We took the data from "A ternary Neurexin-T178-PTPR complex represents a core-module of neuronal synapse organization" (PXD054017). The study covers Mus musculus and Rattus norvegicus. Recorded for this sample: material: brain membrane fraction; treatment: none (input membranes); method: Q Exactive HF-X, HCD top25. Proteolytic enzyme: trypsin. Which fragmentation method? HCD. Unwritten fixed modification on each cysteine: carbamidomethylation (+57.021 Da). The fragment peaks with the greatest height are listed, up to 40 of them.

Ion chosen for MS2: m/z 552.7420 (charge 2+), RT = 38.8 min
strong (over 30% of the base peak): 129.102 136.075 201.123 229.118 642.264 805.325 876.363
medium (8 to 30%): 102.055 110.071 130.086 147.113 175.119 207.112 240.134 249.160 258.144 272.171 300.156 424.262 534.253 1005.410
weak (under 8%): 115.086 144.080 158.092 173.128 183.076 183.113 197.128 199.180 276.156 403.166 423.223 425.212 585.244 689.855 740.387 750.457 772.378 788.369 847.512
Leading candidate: VEAYGCSYR
ID confidence: 99%
Monoisotopic mass: 1103.4706 Da
Intensity explained: 62%
Bond coverage: 7 of 8
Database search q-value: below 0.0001
Precursor neutral mass: 1103.469 Da
Order not shown by the fragments: S7-Y8
Explained peaks: 175.119 y1, 425.212 y3, 585.244 y4, 642.264 y5, 805.325 y6, 403.166 y6++, 876.363 y7, 1005.410 y8, 229.118 b2, 300.156 b3, 158.092 y1-NH3, 201.123 a2, 102.055 imm E, 136.075 imm Y